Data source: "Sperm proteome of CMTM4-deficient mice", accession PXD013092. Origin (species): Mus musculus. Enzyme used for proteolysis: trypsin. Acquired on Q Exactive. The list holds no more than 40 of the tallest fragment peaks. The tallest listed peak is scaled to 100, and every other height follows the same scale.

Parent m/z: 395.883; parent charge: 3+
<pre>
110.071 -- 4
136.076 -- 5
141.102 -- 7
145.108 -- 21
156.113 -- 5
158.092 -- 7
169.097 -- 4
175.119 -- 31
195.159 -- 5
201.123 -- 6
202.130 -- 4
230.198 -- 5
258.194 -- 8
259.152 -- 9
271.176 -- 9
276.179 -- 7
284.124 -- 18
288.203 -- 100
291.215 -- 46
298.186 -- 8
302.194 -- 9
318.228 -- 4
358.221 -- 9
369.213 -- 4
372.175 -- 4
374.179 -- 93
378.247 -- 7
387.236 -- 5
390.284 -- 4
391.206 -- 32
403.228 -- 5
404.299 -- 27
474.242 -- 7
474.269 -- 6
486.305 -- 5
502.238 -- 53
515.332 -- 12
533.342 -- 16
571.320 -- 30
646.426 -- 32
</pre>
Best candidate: [+144.1021]-GGDQIPADIR
Certainty: secure
Intensity explained: 60%
Bonds covered: 9 of 9
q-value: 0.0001
Ions assigned:
<pre>
110.071 -- 4 none
136.076 -- 5 none
141.102 -- 7 PA-CO internal
145.108 -- 21 intact tag
156.113 -- 5 none
158.092 -- 7 y1-NH3
169.097 -- 4 PA internal
175.119 -- 31 y1
195.159 -- 5 none
201.123 -- 6 none
202.130 -- 4 b1
230.198 -- 5 none
258.194 -- 8 none
259.152 -- 9 b2
271.176 -- 9 y2-NH3
276.179 -- 7 none
284.124 -- 18 PAD internal
288.203 -- 100 y2
291.215 -- 46 none
298.186 -- 8 none
302.194 -- 9 none
318.228 -- 4 none
358.221 -- 9 none
369.213 -- 4 none
372.175 -- 4 none
374.179 -- 93 b3
378.247 -- 7 none
387.236 -- 5 none
390.284 -- 4 none
391.206 -- 32 none
403.228 -- 5 y3
404.299 -- 27 none
474.242 -- 7 a4
474.269 -- 6 y4
486.305 -- 5 none
502.238 -- 53 b4
515.332 -- 12 none
533.342 -- 16 none
571.320 -- 30 y5
646.426 -- 32 none
</pre>